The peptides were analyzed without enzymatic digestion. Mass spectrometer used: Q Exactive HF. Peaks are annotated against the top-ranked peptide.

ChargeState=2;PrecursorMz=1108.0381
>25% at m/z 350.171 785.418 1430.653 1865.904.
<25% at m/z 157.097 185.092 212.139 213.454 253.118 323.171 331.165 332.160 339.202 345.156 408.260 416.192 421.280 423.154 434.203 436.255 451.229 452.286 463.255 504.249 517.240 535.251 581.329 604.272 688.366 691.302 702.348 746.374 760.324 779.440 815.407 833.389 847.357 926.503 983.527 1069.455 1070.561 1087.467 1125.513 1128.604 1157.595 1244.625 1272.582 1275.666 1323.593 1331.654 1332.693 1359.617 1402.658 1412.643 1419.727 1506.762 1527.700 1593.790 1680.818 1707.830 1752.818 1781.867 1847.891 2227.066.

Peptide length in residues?
Its length is 23 residues.

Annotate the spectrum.
253.118  y2
350.171  y3
463.255  y4
688.366  y6
785.418  y7
1128.604  y11
1275.666  y12
1332.693  y13
1419.727  y14
1506.762  y15
1593.790  y16
1680.818  y17
1781.867  y18
434.203  b5
535.251  b6
1087.467  b12
1272.582  b14
1359.617  b15
1430.653  b16
1527.700  b17
1752.818  b19
1865.904  b20
332.160  y3-H2O
345.156  b4-H2O
416.192  b5-H2O
517.240  b6-H2O
604.272  b7-H2O
691.302  b8-H2O
1069.455  b12-H2O
1412.643  b16-H2O
1847.891  b20-H2O
1402.658  a16
157.097  internal PS-CO
185.092  internal PS
323.171  internal PPQ
339.202  internal PQL
436.255  internal PPQL

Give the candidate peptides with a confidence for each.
{"SAFGATSSSSGFGKSAPPQLPSF": "99%"}

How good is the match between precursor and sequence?
Referenced to the computed m/z of 1108.0369, the error is +1.1 ppm.

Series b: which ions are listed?
b5, b6, b12, b14, b15, b16, b17, b19 and b20.

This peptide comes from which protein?
ATP-dependent RNA helicase DDX42 (DDX42, Q86XP3, Homo sapiens), residues 37 to 59.